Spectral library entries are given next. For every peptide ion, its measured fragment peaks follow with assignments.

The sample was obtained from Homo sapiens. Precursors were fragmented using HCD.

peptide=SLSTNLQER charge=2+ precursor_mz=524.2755
	<173.13, 100> (a2)
	<847.43, 53> (y7)
	<659.35, 24> (y5)
	<175.12, 18> (y1)
	<201.12, 18> (b2)
	<545.31, 18> (y4)
	<432.22, 16> (y3)
	<760.40, 15> (y6)
	<811.41, 8>
	<304.16, 8> (y2)
	<642.32, 6> (y5-NH3)
	<128.11, 5>
	<830.41, 4> (y7-NH3)
	<270.15, 4> (b3-H2O)
	<415.19, 4> (y3-NH3)
	<143.08, 3>
	<397.18, 3>
	<414.21, 3> (y3-H2O)
	<845.42, 3>
	<829.42, 3> (y7-H2O)
	<322.19, 3>
	<189.09, 3> (internal ST)
	<128.08, 3>
	<158.09, 2> (y1-NH3)
	<171.08, 2> (internal ST-H2O)
	<171.11, 2>
	<161.09, 2> (internal ST-CO)
	<116.07, 2>
	<685.33, 2>
	<169.06, 2>
	<267.11, 2>
	<827.40, 2>
	<258.11, 2> (internal QE)
	<241.09, 1>
	<199.11, 1>
Confidence: 99%

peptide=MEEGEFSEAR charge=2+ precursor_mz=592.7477
	<924.41, 100> (y8)
	<355.07, 90>
	<261.09, 87> (b2)
	<233.10, 69> (a2)
	<795.36, 66> (y7)
	<609.30, 64> (y5)
	<462.23, 36> (y4)
	<188.07, 35>
	<246.16, 26> (y2)
	<285.01, 19>
	<1053.45, 18> (y9)
	<390.13, 18> (b3)
	<906.40, 15> (y8-H2O)
	<738.34, 12> (y6)
	<187.07, 10> (internal EG)
	<298.10, 8> (internal EEG-H2O)
	<175.12, 8> (y1)
	<259.09, 7> (internal EE)
	<375.20, 7> (y3)
	<244.06, 7>
	<1035.44, 7> (y9-H2O)
	<464.25, 6>
	<170.06, 6>
	<907.39, 6>
	<299.06, 6>
	<120.08, 6> (imm F)
	<427.15, 6>
	<221.08, 4>
	<316.11, 4> (internal EEG)
	<215.09, 3>
	<576.20, 3> (b5)
	<122.06, 3>
	<241.08, 3> (internal EE-H2O)
	<915.47, 3>
	<281.05, 3>
	<239.09, 2>
	<698.94, 2>
	<167.08, 2>
	<243.08, 2> (b2-H2O)
	<198.06, 2>
	<761.41, 2>
	<216.07, 2>
	<972.49, 2>
	<574.74, 2>
	<604.87, 2>
	<447.16, 2>
	<535.27, 2>
	<720.34, 2> (y6-H2O)
	<140.07, 2>
	<270.23, 2>
	<372.12, 2> (b3-H2O)
	<317.12, 2>
	<305.22, 1>
	<269.13, 1>
	<229.13, 1> (y2-NH3)
	<170.05, 1>
	<158.09, 1> (y1-NH3)
	<155.42, 1>
	<194.05, 1>
Confidence: 99%

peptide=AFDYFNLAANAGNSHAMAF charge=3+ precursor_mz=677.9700
	<120.08, 100> (imm F)
	<537.31, 91>
	<191.12, 50> (a2)
	<750.40, 48>
	<166.09, 44> (y1)
	<334.14, 36> (b3)
	<313.02, 30>
	<219.11, 30> (b2)
	<284.01, 28>
	<269.16, 27>
	<136.08, 25> (imm Y)
	<925.40, 24> (b8-NH3)
	<834.36, 24> (y8)
	<688.92, 23>
	<669.28, 21>
	<854.36, 13> (b7-NH3)
	<824.88, 13>
	<237.12, 12> (y2)
	<129.10, 12>
	<707.42, 12>
	<1090.47, 11> (y11)
	<871.40, 11> (b7)
	<454.98, 11>
	<897.45, 10>
	<249.12, 10>
	<440.26, 10>
	<778.35, 9>
	<186.09, 9> (internal AN)
	<598.25, 9>
	<888.46, 9>
	<147.11, 9>
	<467.20, 8>
	<1019.43, 8> (y10)
	<1917.40, 8>
	<403.49, 8>
	<551.26, 8>
	<832.36, 8>
	<228.13, 8> (internal NL)
	<497.21, 8> (b4)
	<267.12, 7>
	<315.04, 7>
	<287.01, 7>
	<263.10, 7> (internal FD)
	<905.39, 7> (y9)
	<652.27, 7>
	<403.54, 7>
	<306.99, 7>
	<157.13, 7>
	<836.36, 7>
	<758.34, 7>
	<159.09, 6>
	<233.16, 6>
	<607.67, 6>
	<745.11, 6>
	<235.11, 6> (internal FD-CO)
	<213.16, 6>
	<416.21, 5>
	<185.16, 5>
	<231.10, 5>
	<175.12, 5>
	<110.07, 5> (imm H)
	<199.18, 4>
	<143.12, 4>
Confidence: 99%